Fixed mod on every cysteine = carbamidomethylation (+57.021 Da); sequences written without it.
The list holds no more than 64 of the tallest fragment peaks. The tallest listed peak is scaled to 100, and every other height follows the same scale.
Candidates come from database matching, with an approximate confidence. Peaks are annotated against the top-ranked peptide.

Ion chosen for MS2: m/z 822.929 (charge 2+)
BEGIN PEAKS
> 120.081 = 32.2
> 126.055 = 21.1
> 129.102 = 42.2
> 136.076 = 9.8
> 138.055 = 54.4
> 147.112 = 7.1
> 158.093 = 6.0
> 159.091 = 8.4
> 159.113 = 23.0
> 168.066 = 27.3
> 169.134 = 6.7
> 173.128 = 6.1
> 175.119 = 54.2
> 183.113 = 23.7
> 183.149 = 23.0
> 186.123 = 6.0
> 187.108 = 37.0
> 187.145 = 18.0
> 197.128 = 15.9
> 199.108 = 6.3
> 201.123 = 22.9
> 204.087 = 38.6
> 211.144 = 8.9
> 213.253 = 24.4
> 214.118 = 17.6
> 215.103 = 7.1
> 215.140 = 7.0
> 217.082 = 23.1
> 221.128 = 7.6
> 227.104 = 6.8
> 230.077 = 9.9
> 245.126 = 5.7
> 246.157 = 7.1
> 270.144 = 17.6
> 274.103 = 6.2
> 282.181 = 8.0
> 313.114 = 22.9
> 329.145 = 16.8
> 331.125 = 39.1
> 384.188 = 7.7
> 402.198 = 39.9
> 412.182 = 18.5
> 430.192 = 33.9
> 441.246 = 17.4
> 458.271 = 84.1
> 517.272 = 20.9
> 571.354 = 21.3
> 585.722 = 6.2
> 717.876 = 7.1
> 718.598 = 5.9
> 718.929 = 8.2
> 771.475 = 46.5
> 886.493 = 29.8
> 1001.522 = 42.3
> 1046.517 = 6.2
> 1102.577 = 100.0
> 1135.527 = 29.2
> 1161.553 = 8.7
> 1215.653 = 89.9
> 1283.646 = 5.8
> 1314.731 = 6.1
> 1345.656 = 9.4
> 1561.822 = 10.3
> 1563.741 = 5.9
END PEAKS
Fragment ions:
y(1)	175.119
y(4)	458.271
y(5)	571.354
y(7)	771.475
y(8)	886.493
y(9)	1001.522
y(10)	1102.577
y(11)	1215.653
y(12)	1314.731
b(2)	217.082
b(3)	274.103
b(4)	331.125
b(5)	430.192
y(1)-NH3	158.093
y(2)-NH3	245.126
y(4)-NH3	441.246
b(4)-H2O	313.114
b(5)-H2O	412.182
a(5)	402.198
internal-VS-CO	159.113
internal-PV-CO	169.134
internal-SL-CO	173.128
internal-SL-H2O	183.113
internal-LP-CO	183.149
internal-VS	187.108
internal-IT-CO	187.145
internal-PV	197.128
internal-SL	201.123
internal-LP	211.144
internal-GGV	214.118
internal-IT	215.140
internal-DGG	230.077
internal-DGGV	329.145
First choice: TDGGVITDDSLLPVSR, probability 99%
Modifications: none; Chemical formula: C69H117N19O27; Matched intensity: 67%; Backbone bonds with an ion: 11 of 15; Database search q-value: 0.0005; Protein match: Uncharacterized protein (DPMN_194311, A0A9D3Y5R8); Observed mass: 1643.843 Da

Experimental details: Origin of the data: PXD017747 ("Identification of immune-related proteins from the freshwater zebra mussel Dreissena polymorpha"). The sample is from Dreissena polymorpha. The proteins were cleaved with trypsin. These spectra were measured on Q Exactive HF.